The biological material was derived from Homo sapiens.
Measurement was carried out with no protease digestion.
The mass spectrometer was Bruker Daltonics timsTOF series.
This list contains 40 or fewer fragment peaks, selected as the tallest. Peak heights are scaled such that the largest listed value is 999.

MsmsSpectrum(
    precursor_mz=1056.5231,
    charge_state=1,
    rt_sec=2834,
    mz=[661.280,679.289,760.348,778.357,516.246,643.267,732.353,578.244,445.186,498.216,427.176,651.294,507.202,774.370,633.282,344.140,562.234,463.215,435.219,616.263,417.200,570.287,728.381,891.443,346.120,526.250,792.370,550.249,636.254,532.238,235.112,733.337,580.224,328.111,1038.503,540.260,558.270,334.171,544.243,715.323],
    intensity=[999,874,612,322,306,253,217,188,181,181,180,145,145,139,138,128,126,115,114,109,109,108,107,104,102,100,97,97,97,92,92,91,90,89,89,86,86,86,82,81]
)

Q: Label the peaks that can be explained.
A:
- EDT-H2O internal, 328.111
- b3, 334.171
- VED internal, 344.140
- EDT internal, 346.120
- a4, 435.219
- VEDT internal, 445.186
- b4, 463.215
- YVED internal, 507.202
- a5, 550.249
- b5, 578.244
- a6, 651.294
- b6-H2O, 661.280
- b6, 679.289
- b7-H2O, 760.348
- b7, 778.357
- b8, 891.443
- precursor-H2O, 1038.503

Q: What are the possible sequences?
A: AYVEDTVLF
Confidence in the match: secure

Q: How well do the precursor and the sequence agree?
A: m/z (calc) = 1056.5248; error = -1.6 ppm.

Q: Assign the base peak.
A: That's b6-H2O at m/z 661.280, in other words the first 6 residues (AYVEDT), charge 1+ after loss of water.

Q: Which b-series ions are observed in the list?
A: b3, b4, b5, b6, b7 and b8.

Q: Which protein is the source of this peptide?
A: Rho guanine nucleotide exchange factor 26 (ARHGEF26, Q96DR7), residues 664 to 672.